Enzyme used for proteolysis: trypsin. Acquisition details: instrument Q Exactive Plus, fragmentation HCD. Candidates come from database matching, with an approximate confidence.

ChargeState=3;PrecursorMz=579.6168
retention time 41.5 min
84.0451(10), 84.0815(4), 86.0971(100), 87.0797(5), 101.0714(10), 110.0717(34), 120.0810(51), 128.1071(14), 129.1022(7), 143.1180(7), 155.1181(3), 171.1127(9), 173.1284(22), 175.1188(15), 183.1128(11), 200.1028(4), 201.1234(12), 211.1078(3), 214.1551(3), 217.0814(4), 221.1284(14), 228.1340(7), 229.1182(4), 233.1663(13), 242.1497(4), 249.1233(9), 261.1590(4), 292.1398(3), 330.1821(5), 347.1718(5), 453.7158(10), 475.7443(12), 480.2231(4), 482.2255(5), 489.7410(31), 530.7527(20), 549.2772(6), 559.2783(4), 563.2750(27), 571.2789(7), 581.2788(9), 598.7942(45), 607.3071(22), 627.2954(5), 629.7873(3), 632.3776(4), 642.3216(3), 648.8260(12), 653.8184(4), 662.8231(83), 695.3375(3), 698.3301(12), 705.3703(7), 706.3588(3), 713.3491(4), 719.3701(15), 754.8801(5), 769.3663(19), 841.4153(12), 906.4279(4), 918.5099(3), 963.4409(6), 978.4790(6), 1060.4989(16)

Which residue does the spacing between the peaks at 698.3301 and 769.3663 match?
The distance between the peaks is 71.0362, which fits the residue mass of alanine (A), 71.0371.

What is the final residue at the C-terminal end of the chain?
Arginine [R].

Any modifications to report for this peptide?
None.

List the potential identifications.
VTFLDTPGHAAFSSMR, 99%

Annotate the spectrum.
86.0971  imm. L/I
120.0810  imm. F
110.0717  imm. H
173.1284  a2
530.7527  y10 2+
769.3663  y7
1060.4989  y10
175.1188  y1
221.1284  internal TF-CO
233.1663  internal FL-CO
475.7443  b9-H2O 2+
698.3301  y6
201.1234  b2
183.1128  b2-H2O
453.7158  y8 2+
581.2788  y11 2+
249.1233  internal TF
963.4409  y9
627.2954  y5
482.2255  y9 2+
330.1821  b3-H2O
906.4279  y8
217.0814  internal DT
229.1182  internal LD
261.1590  internal FL
480.2231  y4
292.1398  internal PGH
629.7873  y12-H2O 2+
695.3375  y13 2+